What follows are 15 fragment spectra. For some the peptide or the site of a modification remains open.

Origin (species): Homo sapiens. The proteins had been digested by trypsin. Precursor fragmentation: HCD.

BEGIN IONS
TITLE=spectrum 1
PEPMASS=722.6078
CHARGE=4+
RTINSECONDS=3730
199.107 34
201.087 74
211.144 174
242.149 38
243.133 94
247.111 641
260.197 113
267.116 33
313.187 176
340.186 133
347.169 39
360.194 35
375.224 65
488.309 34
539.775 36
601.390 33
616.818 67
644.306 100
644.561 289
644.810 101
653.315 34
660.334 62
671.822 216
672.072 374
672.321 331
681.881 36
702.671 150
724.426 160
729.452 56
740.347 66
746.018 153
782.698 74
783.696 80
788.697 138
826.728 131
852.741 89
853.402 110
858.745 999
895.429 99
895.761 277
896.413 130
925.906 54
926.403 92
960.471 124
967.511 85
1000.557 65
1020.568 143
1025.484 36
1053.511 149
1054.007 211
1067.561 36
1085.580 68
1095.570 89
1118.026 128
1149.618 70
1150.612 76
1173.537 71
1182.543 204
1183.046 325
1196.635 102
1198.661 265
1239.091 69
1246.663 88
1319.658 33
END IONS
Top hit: ALQPLEEGEDEEKVSHQAGDHWLIR via the M+1 peak
Conf.: highly likely, 90%
Formula: C125H192N36O43
Theoretical neutral mass: 2885.3944 Da
From protein: Major vault protein (MVP, Q14764)
Organism: Homo sapiens
Observed mass: 2886.402 Da (M+1 peak)
Fragment annotation: y5 724.426, y5 3+ 242.149, y8 967.511, y9 1095.570, y10 2+ 616.818, y11 1319.658, y11 2+ 660.334, y18 2+ 1053.511, y18 3+ 702.671, y19 2+ 1118.026, y20 2+ 1182.543, y20 3+ 788.697, y21 2+ 1239.091, y22 3+ 858.745, b3 313.187, b16 2+ 896.413, y9-NH3 2+ 539.775, y20-H2O 2+ 1173.537, int. PLE 340.186, y18 2+ M+1 1054.007, y20 2+ M+1 1183.046

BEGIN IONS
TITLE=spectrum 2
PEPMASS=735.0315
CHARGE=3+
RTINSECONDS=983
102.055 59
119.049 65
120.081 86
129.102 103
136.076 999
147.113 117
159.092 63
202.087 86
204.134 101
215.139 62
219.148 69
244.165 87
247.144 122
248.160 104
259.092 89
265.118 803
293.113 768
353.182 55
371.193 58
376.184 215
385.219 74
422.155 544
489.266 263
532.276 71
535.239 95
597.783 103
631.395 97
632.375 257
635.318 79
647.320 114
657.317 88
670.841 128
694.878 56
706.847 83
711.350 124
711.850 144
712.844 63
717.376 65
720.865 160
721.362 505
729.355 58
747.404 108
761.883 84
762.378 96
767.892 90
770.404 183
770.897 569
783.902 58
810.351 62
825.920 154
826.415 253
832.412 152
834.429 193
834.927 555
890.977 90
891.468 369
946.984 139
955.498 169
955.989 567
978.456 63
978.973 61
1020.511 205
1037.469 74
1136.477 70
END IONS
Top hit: YEELQVTAGRHGDDLRN[+0.9840]TK
Conf.: almost certain, 99%
Formula: C92H147N29O34
Theoretical neutral mass: 2202.0665 Da
Observed mass: 2202.073 Da
Fragment annotation: y1 147.113, y2 248.160, y5 632.375, y6 747.404, y11 2+ 635.318, y12 2+ 670.841, y13 2+ 721.362, y14 2+ 770.897, y15 2+ 834.927, y16 2+ 891.468, y17 2+ 955.989, y18 2+ 1020.511, b2 293.113, b3 422.155, b4 535.239, b6 762.378, b17 2+ 978.456, y1-H2O 129.102, y13-NH3 2+ 712.844, y14-H2O 2+ 761.883, y15-H2O 2+ 825.920, y15-NH3 2+ 826.415, y17-H2O 2+ 946.984, a2 265.118, precursor-NH3 3+ 729.355, int. EE 259.092, int. ELQ-H2O 353.182, int. ELQ 371.193, int. DLR 385.219, imm(E) 102.055, imm(Y) 136.076

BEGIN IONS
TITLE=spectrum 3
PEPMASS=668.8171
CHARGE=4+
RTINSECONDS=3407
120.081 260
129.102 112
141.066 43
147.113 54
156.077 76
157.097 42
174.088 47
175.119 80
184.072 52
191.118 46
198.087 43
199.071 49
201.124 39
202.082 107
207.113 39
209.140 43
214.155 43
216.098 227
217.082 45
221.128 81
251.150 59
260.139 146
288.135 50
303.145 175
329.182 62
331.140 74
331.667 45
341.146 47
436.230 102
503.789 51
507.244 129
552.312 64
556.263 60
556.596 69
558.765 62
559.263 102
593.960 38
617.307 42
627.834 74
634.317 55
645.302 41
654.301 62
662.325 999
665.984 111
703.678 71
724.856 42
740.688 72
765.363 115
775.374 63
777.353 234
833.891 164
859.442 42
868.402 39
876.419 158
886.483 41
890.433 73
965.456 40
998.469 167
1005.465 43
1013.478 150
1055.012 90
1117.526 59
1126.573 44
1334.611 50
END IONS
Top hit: [+43.0058]-GTFSQLSELHC[+57.0215]DKLHVDPENFR
Conf.: almost certain, 99%
Formula: C115H174N34O38S
Theoretical neutral mass: 2671.2449 Da
From protein: Hemoglobin subunit delta (HBD, P02042)
Organism: Homo sapiens
Observed mass: 2671.239 Da
Fragment annotation: y1 175.119, y3 436.230, y5 662.325, y5 2+ 331.667, y6 777.353, y7 876.419, y8 1013.478, y8 2+ 507.244, y9 1126.573, y10 2+ 627.834, y12 2+ 765.363, y13 2+ 833.891, y13 3+ 556.263, y14 2+ 890.433, y14 3+ 593.960, y16 2+ 998.469, y16 3+ 665.984, y17 2+ 1055.012, y17 3+ 703.678, y19 3+ 775.374, b2 202.082, y5-NH3 645.302, b2-H2O 184.072, b3-H2O 331.140, a2 174.088, int. SQ-H2O 198.087, int. SE-H2O 199.071, int. LS 201.124, int. SQ 216.098, int. SE 217.082, int. LH 251.150, int. SQL 329.182, int. PEN 341.146, imm(F) 120.081, y13 3+ M+1 556.596

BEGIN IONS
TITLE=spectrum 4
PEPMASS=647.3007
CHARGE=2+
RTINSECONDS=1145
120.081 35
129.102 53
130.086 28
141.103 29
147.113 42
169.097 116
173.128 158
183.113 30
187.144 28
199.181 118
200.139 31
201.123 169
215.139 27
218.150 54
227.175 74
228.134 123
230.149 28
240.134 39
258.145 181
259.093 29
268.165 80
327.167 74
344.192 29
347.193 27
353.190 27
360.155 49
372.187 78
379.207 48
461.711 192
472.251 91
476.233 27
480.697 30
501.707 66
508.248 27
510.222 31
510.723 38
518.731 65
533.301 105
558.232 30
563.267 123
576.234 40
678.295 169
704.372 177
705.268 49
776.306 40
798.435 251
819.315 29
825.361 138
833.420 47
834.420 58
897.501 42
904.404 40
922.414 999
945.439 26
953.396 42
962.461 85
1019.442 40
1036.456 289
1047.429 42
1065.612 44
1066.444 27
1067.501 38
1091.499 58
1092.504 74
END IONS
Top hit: SGINPFDSQ[+0.9840]EAK
Conf.: almost certain, 99%
Formula: C55H84N14O22
Theoretical neutral mass: 1292.5885 Da
From protein: COP9 signalosome complex subunit 2 (COPS2, P61201)
Organism: Homo sapiens
Observed mass: 1292.587 Da
Fragment annotation: y1 147.113, y2 218.150, y3 347.193, y4 476.233, y5 563.267, y6 678.295, y7 825.361, y8 922.414, y8 2+ 461.711, y9 1036.456, y9 2+ 518.731, b3 258.145, b4 372.187, y1-H2O 129.102, y1-NH3 130.086, y2-H2O 200.139, y2-NH3 201.123, y8-H2O 904.404, y9-NH3 2+ 510.222, b3-H2O 240.134, a3 230.149, a4 344.192, int. IN 228.134, int. Q[+0.9840]E 259.093, int. PFD 360.155, int. INPF 472.251, int. PFDSQ[+0.9840]E 705.268, imm(F) 120.081, y9-NH3 2+ M+1 510.723

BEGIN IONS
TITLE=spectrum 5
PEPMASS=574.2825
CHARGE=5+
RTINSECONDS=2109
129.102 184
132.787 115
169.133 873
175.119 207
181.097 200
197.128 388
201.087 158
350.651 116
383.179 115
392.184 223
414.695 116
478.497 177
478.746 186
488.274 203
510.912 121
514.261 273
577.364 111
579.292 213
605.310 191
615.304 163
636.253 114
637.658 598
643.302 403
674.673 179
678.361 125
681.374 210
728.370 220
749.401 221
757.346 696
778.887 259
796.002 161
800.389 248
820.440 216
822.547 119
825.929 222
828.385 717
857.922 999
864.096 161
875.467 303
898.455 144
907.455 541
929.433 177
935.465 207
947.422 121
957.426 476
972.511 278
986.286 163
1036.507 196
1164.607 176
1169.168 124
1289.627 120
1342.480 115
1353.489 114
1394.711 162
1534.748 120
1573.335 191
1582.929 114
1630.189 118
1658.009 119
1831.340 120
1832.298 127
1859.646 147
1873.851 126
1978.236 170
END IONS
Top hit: LREDENAEPVGTTYQKTDAAVEM[+15.9949]KR
Conf.: almost certain, 99%
Formula: C119H195N35O45S
Theoretical neutral mass: 2866.3767 Da
From protein: Drebrin (DBN1, Q16643)
Organism: Homo sapiens
Observed mass: 2866.376 Da
Fragment annotation: y1 175.119, y4 579.292, y5 678.361, y6 749.401, y7 820.440, y8 935.465, y9 1036.507, y10 1164.607, y12 2+ 728.370, y13 2+ 778.887, y15 2+ 857.922, y16 2+ 907.455, y16 3+ 605.310, y17 3+ 637.658, b4 514.261, b5 643.302, b6 757.346, b7 828.385, b7 2+ 414.695, b8 957.426, y9-CH4SO 972.511, y15-CH4SO 2+ 825.929, y16-H2O 2+ 898.455, a7 800.389, a8 929.433, int. PV-CO 169.133, int. PV 197.128, int. AE 201.087

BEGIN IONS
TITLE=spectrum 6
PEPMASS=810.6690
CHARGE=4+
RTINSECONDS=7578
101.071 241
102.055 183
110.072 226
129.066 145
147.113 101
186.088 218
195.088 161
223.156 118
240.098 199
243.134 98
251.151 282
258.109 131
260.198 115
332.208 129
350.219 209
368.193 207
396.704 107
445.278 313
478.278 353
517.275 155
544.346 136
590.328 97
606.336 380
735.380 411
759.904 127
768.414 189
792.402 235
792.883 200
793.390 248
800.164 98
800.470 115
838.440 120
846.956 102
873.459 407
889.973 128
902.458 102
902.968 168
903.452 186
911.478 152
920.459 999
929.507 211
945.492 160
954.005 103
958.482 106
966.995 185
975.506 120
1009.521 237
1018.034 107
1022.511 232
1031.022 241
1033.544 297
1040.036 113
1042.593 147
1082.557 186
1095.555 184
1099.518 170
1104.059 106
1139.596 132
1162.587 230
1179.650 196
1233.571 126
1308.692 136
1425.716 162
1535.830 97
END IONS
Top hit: HLVQQEGQLEQQERQ[+0.9840]VEHLEQQVGQLK
Conf.: more likely than not, 70%
Other candidates: HLVQQEGQLEQQER[+0.9840]QVEHLEQQVGQLK, less likely, 25%
From protein: Involucrin (IVL, P07476)
Organism: Homo sapiens
Observed mass: 3238.647 Da
Fragment annotation under the best match: y1 147.113, y2 260.198, y4 445.278, y5 544.346, y7 800.470, y8 929.507, y9 1042.593, y10 1179.650, y10 2+ 590.328, y11 1308.692, y14 2+ 846.956, y15 2+ 911.478, y16 2+ 975.506, y18 2+ 1104.059, b2 251.151, b3 350.219, b4 478.278, b5 606.336, b6 735.380, b6 2+ 368.193, b7 792.402, b7 2+ 396.704, b8 920.459, b9 1033.544, b9 2+ 517.275, b10 1162.587, y13-H2O 2+ 759.904, y14-NH3 2+ 838.440, y15-NH3 2+ 902.968, y16-NH3 2+ 966.995, y18-NH3 2+ 1095.555, b3-H2O 332.208, a2 223.156, int. GQ 186.088, int. QE-H2O 240.098, int. LE 243.134, int. QE 258.109, imm(Q) 101.071, imm(E) 102.055, imm(H) 110.072

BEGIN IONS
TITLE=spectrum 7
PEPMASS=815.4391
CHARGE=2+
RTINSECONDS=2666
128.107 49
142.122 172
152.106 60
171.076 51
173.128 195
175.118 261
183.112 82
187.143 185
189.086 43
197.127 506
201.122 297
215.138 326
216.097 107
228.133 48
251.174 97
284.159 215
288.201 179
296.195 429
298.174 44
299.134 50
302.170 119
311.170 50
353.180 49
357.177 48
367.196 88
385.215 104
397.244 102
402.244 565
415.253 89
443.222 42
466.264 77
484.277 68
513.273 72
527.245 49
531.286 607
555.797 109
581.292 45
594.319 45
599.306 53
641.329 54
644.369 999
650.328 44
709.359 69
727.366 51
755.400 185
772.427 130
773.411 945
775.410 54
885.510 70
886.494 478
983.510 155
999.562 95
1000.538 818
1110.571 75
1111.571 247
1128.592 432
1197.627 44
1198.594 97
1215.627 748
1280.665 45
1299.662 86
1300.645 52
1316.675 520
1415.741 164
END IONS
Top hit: LTVTSQNLQ[+0.9840]LENLR
Conf.: highly likely, 90%
Other candidates: LTVTSQN[+0.9840]LQLENLR, less likely, 10%
Formula: C69H120N20O25
Theoretical neutral mass: 1628.8733 Da
From protein: HLA class II histocompatibility antigen gamma chain (CD74, P04233)
Organism: Homo sapiens
Observed mass: 1628.864 Da
Fragment annotation under the best match: y1 175.118, y2 288.201, y3 402.244, y4 531.286, y5 644.369, y6 773.411, y7 886.494, y8 1000.538, y9 1128.592, y10 1215.627, y11 1316.675, y12 1415.741, b2 215.138, b4 415.253, y3-NH3 385.215, y4-H2O 513.273, y6-H2O 755.400, y8-NH3 983.510, y9-NH3 1111.571, y9-H2O 2+ 555.797, y10-H2O 1197.627, y10-NH3 1198.594, y10-H2O 2+ 599.306, y11-NH3 2+ 650.328, b2-H2O 197.127, b3-H2O 296.195, b4-H2O 397.244, b5-H2O 484.277, a2 187.143, int. TS-H2O 171.076, int. TV-CO 173.128, int. TV-H2O 183.112, int. TS 189.086, int. TV 201.122, int. SQ 216.097, int. NL 228.133, int. TVT-H2O 284.159, int. TVT 302.170, int. NLQ[+0.9840] 357.177, int. SQNL 443.222

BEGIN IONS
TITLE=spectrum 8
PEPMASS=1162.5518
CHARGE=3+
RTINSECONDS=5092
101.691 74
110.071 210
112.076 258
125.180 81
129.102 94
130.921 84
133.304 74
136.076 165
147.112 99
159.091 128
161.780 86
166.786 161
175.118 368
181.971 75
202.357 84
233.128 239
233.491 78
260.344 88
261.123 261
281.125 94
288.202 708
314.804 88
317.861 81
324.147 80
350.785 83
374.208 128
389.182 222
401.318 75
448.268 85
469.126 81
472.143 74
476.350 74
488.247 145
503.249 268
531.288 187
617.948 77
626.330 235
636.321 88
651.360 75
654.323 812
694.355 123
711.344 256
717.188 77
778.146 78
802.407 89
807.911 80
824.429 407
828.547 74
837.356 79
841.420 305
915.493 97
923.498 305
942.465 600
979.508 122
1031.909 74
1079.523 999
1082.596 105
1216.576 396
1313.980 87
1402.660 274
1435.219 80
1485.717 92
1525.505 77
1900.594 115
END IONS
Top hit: YPIEHGIVTNWDDMEK[+42.0106]IWHHTFYNELR
Conf.: about even, 55%
Other candidates: [+42.0106]-YPIEHGIVTNWDDMEKIWHHTFYNELR, less likely, 35%
Observed mass: 3484.634 Da
Fragment annotation under the best match: y1 175.118, y2 288.202, y4 531.288, y5 694.355, y6 841.420, y7 942.465, y8 1079.523, y9 1216.576, y10 1402.660, b2 261.123, b3 374.208, b4 503.249, a2 233.128, int. WH 324.147, imm(H) 110.071, imm(Y) 136.076, imm(W) 159.091

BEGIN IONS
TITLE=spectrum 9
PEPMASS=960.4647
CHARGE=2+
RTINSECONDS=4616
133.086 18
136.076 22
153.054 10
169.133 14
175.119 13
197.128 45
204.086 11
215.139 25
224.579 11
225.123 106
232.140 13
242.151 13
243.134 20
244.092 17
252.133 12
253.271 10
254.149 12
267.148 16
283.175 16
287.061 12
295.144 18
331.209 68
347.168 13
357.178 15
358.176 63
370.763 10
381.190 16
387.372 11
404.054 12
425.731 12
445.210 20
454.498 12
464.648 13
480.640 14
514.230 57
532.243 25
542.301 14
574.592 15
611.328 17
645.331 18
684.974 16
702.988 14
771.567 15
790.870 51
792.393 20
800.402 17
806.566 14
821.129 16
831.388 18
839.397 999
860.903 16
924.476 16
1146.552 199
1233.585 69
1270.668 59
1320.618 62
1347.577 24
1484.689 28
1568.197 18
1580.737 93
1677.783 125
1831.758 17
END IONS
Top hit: [+42.0106]-LSPPYSSPQEFAQDVGR
Conf.: almost certain, 99%
Formula: C85H126N22O29
Theoretical neutral mass: 1918.9061 Da
From protein: Transcription intermediary factor 1-beta (TRIM28, Q13263)
Organism: Homo sapiens
Observed mass: 1918.915 Da
Fragment annotation: y1 175.119, y2 232.140, y3 331.209, y6 645.331, y7 792.393, y10 1146.552, y11 1233.585, y12 1320.618, y14 1580.737, y14 2+ 790.870, y15 1677.783, y15 2+ 839.397, b2 243.134, b2-H2O 225.123, a2 215.139, int. QD 244.092, int. PPY 358.176, int. SPPY 445.210, int. PPYSS 532.243, imm(Y) 136.076

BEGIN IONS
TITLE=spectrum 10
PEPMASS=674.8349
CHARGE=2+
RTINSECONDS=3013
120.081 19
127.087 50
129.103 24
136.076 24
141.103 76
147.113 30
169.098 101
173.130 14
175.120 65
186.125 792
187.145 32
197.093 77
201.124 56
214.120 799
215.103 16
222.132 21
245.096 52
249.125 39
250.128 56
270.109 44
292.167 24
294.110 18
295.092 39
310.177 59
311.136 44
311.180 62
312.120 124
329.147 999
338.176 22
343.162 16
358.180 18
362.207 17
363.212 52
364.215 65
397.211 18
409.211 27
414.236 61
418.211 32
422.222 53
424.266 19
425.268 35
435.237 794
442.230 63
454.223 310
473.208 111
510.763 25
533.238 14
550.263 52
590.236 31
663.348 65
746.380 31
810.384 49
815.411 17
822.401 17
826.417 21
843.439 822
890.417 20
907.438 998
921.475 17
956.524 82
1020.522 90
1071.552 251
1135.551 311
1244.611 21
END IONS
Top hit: NVDIPM[+15.9949]LDPYR
Conf.: almost certain, 99%
Formula: C59H93N15O19S
Theoretical neutral mass: 1347.6493 Da
From protein: A-kinase anchor protein 17A (AKAP17A, Q02040)
Organism: Homo sapiens
Observed mass: 1347.655 Da
Fragment annotation: y1 175.120, y3 435.237, y4 550.263, y5 663.348, y6 810.384, y7 907.438, y7 2+ 454.223, y8 1020.522, y8 2+ 510.763, y9 1135.551, b2 214.120, b3 329.147, b4 442.230, y3-NH3 418.211, y4-NH3 533.238, y7-CH4SO 843.439, y7-NH3 890.417, y7-CH4SO 2+ 422.222, y8-CH4SO 956.524, y9-CH4SO 1071.552, b2-NH3 197.093, b3-H2O 311.136, b3-NH3 312.120, a2 186.125, a4 414.236, int. VD 215.103, int. PM[+15.9949] 245.096, int. IPM[+15.9949] 358.180, int. DIPM[+15.9949] 473.208, imm(Y) 136.076

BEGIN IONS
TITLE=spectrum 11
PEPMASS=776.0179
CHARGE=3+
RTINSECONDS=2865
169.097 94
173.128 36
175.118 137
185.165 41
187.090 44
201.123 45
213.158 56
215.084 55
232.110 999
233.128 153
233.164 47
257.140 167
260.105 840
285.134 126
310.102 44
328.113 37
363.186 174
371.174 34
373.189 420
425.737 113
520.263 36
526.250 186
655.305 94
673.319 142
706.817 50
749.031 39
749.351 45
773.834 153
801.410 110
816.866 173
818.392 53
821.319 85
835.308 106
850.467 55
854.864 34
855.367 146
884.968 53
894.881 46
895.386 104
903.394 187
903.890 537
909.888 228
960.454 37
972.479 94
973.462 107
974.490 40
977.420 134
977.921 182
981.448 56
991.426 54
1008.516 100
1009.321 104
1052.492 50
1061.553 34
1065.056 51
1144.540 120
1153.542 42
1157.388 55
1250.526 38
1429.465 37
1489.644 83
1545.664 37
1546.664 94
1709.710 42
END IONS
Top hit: C[+57.0215]VLFPYGGC[+57.0215]QGN[+0.9840]GNKFYSEK
Conf.: more likely than not, 70%
Other candidates: C[+57.0215]VLFPYGGC[+57.0215]QGNGN[+0.9840]KFYSEK, less likely, 20%
From protein: Protein AMBP (AMBP, P02760)
Organism: Homo sapiens
Observed mass: 2325.032 Da
Fragment annotation under the best match: y3 363.186, y4 526.250, y5 673.319, y6 801.410, y8 972.479, y10 1144.540, y13 1489.644, y14 1546.664, y14 2+ 773.834, y15 1709.710, y15 2+ 855.367, y16 2+ 903.890, y17 2+ 977.420, b2 260.105, b3 373.189, b4 520.263, y5-H2O 655.305, y16-H2O 2+ 894.881, y16-NH3 2+ 895.386, a2 232.110, int. VL-CO 185.165, int. VL 213.158, y17 2+ M+1 977.921

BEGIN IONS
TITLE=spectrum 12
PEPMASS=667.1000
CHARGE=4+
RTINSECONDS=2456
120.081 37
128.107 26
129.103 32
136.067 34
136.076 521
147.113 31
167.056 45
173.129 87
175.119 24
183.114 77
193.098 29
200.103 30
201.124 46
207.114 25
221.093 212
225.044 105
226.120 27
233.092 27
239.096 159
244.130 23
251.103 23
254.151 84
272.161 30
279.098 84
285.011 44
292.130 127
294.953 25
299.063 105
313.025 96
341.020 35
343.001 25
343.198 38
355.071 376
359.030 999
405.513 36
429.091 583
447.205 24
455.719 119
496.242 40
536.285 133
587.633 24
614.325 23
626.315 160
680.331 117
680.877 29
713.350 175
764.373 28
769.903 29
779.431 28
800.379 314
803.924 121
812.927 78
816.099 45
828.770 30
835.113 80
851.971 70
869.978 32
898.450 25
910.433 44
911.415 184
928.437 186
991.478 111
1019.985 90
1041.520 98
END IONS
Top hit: YGAATFTRTGKAAQVTIQSSGTFSSK
Conf.: highly likely, 90%
Formula: C116H185N33O39
Theoretical neutral mass: 2664.3507 Da
From protein: Alpha-2-macroglobulin (A2M, P01023)
Organism: Homo sapiens
Observed mass: 2664.371 Da
Fragment annotation: y1 147.113, y6 626.315, y7 713.350, y8 800.379, y9 928.437, y10 1041.520, b2 221.093, b3 292.130, b16 2+ 812.927, y1-H2O 129.103, y9-H2O 910.433, y9-NH3 911.415, y9-H2O 2+ 455.719, b16-H2O 2+ 803.924, a2 193.098, int. GAA 200.103, int. AAT-H2O 226.120, int. AAT 244.130, int. TIQ 343.198, imm(F) 120.081, imm(Y) 136.076

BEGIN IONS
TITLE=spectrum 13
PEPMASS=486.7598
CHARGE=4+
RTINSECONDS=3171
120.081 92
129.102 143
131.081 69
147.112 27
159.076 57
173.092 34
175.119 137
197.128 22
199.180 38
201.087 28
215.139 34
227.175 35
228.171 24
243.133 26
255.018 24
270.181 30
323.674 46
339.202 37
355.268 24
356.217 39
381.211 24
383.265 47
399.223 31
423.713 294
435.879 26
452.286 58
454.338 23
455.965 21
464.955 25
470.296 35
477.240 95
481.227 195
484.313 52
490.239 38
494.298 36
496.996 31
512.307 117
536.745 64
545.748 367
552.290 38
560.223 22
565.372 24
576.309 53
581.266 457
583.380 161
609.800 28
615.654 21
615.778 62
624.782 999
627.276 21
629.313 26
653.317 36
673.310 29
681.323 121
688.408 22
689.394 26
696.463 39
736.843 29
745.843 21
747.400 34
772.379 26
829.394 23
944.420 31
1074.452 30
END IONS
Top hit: VKLLEISAEDAERWER
Conf.: almost certain, 99%
Formula: C85H138N24O28
Theoretical neutral mass: 1943.0112 Da
From protein: Pre-mRNA-splicing factor SYF2 (SYF2, O95926)
Organism: Homo sapiens
Observed mass: 1943.010 Da
Fragment annotation: y1 175.119, y3 490.239, y4 2+ 323.674, y6 2+ 423.713, y7 2+ 481.227, y8 2+ 545.748, y9 2+ 581.266, y10 2+ 624.782, y11 2+ 681.323, y12 2+ 745.843, y15 3+ 615.654, b2 228.171, b4 454.338, b5 583.380, b6 696.463, y4-NH3 629.313, y6-NH3 829.394, y7-NH3 944.420, y8-H2O 2+ 536.745, y10-H2O 2+ 615.778, y12-H2O 2+ 736.843, b5-H2O 565.372, int. SA-CO 131.081, int. SA 159.076, int. AE-CO 173.092, int. LL-CO 199.180, int. AE 201.087, int. LE-CO 215.139, int. LL 227.175, int. LE 243.133, int. KLL 355.268, int. LLE 356.217, int. KLLE 484.313

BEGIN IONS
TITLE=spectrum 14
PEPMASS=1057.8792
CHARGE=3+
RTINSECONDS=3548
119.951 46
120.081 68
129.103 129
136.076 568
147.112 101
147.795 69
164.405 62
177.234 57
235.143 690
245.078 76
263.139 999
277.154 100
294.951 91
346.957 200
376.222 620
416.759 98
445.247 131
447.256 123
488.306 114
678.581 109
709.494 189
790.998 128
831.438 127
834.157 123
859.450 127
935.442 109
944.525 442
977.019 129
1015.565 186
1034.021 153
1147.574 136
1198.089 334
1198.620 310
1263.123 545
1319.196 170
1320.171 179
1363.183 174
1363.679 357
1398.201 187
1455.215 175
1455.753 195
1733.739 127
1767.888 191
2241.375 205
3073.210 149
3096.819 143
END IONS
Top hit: VYLASLETLDNGKPFQESYALDLDEVIK via the M+1 peak
Conf.: highly likely, 85%
Formula: C144H224N32O48
Theoretical neutral mass: 3169.6071 Da
From protein: Aldehyde dehydrogenase X, mitochondrial (ALDH1B1, P30837)
Organism: Homo sapiens
Observed mass: 3170.616 Da (M+1 peak)
Fragment annotation: y1 147.112, y4 488.306, y7 831.438, y8 944.525, y9 1015.565, y20 2+ 1147.574, y21 2+ 1198.089, y25 2+ 1398.201, b2 263.139, b3 376.222, b4 447.256, y1-H2O 129.103, b8-H2O 859.450, a2 235.143, int. DE 245.078, int. YL 277.154, imm(F) 120.081, imm(Y) 136.076

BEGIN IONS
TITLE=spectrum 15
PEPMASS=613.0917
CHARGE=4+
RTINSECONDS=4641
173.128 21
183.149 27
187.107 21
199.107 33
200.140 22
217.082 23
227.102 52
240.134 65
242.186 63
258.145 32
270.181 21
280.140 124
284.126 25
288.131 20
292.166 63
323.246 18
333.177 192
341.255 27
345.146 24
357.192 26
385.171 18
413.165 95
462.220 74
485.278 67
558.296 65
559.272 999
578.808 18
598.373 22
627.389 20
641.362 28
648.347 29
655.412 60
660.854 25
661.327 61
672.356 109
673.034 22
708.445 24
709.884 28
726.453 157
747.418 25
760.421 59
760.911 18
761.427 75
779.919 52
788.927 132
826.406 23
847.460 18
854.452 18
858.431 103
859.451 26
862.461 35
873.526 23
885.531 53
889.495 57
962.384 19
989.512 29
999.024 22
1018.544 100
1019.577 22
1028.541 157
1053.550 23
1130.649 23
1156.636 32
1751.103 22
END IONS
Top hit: IKVLGSGAFGTVYKGLWIPEGEK
Conf.: almost certain, 99%
Formula: C116H181N27O31
Theoretical neutral mass: 2448.3417 Da
From protein: Epidermal growth factor receptor (EGFR, P00533)
Organism: Homo sapiens
Observed mass: 2448.338 Da
Fragment annotation: y3 333.177, y4 462.220, y5 559.272, y5 2+ 280.140, y6 672.356, y7 858.431, y9 1028.541, y10 1156.636, y12 2+ 709.884, y13 2+ 760.421, y14 2+ 788.927, y15 2+ 862.461, b2 242.186, b3 341.255, b7 655.412, b8 726.453, b9 873.526, b12 1130.649, b17 2+ 889.495, y2-H2O 258.145, y14-H2O 2+ 779.919, y19-H2O 2+ 989.512, b3-H2O 323.246, b8-H2O 708.445, int. PE-CO 199.107, int. PE 227.102, int. VLG 270.181, int. PEG 284.126, int. YK 292.166, int. GLW 357.192, int. PEGE 413.165